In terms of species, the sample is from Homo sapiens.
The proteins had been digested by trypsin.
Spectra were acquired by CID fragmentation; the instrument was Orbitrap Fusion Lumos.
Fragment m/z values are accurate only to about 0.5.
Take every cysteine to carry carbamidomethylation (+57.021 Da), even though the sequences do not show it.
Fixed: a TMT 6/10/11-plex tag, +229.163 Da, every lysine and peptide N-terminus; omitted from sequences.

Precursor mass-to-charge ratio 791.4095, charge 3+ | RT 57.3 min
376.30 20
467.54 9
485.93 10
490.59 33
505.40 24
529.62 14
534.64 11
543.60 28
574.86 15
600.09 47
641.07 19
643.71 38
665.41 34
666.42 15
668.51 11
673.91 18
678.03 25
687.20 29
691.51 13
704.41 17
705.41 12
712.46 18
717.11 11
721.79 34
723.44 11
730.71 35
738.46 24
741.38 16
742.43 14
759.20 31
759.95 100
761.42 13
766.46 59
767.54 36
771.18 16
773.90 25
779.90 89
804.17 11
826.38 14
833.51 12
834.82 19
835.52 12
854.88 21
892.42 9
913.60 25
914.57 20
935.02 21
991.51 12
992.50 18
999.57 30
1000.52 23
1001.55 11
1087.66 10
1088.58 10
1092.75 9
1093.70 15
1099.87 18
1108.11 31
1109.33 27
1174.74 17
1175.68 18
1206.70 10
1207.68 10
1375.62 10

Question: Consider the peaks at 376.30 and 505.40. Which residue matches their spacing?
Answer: The peaks are 129.10 apart, matching glutamate (E) with residue mass 129.04.

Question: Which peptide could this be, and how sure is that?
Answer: RPCVQQSLSSSFTCEK 99%

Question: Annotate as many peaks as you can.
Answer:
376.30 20 y1+
467.54 9 ?
485.93 10 ?
490.59 33 ?
505.40 24 y2+
529.62 14 ?
534.64 11 ?
543.60 28 b7++
574.86 15 ?
600.09 47 b8++
641.07 19 ?
643.71 38 b9++
665.41 34 y3+
666.42 15 y3+ isotope
668.51 11 ?
673.91 18 ?
678.03 25 b10-H2O++
687.20 29 b10++
691.51 13 ?
704.41 17 ?
705.41 12 ?
712.46 18 ?
717.11 11 ?
721.79 34 ?
723.44 11 ?
730.71 35 b11++
738.46 24 ?
741.38 16 ?
742.43 14 ?
759.20 31 ?
759.95 100 ?
761.42 13 ?
766.46 59 y4+
767.54 36 y4+ isotope
771.18 16 ?
773.90 25 ?
779.90 89 ?
804.17 11 b12++
826.38 14 ?
833.51 12 ?
834.82 19 ?
835.52 12 ?
854.88 21 ?
892.42 9 ?
913.60 25 y5+
914.57 20 ?
935.02 21 ?
991.51 12 ?
992.50 18 ?
999.57 30 ?
1000.52 23 y6+
1001.55 11 y6+ isotope
1087.66 10 y7+
1088.58 10 ?
1092.75 9 ?
1093.70 15 ?
1099.87 18 ?
1108.11 31 ?
1109.33 27 ?
1174.74 17 y8+
1175.68 18 ?
1206.70 10 ?
1207.68 10 ?
1375.62 10 ?

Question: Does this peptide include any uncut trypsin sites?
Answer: Missed cleavages: none.